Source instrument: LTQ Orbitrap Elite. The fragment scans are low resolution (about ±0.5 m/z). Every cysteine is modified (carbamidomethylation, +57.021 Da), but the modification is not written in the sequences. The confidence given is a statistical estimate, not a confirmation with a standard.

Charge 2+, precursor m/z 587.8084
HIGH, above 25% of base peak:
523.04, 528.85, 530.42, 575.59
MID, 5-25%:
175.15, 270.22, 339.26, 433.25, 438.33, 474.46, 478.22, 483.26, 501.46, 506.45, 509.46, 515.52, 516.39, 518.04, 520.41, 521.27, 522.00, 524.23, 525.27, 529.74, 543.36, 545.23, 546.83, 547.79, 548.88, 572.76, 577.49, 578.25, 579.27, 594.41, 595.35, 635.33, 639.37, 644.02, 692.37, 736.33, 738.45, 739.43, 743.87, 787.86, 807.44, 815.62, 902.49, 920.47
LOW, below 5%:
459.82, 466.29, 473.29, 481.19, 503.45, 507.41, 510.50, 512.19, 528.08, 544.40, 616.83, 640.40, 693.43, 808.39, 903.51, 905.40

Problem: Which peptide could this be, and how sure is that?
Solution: RLS[+79.9663]VVGPPNR
Match probability: 99%
Lower-ranked matches: nothing close

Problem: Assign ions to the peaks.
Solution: y1 = 175.15, b2 = 270.22, b3-H3PO4 = 339.26, b4-H3PO4 = 438.33, y4-NH3 = 466.29, y4 = 483.26, b6-H3PO4 = 594.41, b6-H3PO4 iso1 = 595.35, b5 = 635.33, y6 = 639.37, y6 iso1 = 640.40, b6 = 692.37, b6 iso1 = 693.43, y7 = 738.45, y7 iso1 = 739.43, y8-H3PO4 = 807.44, y8-H3PO4 iso1 = 808.39, b9-H3PO4 = 902.49, b9-H3PO4 iso1 = 903.51, y8 = 905.40, y9-H3PO4 = 920.47

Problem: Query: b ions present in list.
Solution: b2, b5 and b6.

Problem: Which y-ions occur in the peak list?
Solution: y1, y4, y6, y7 and y8.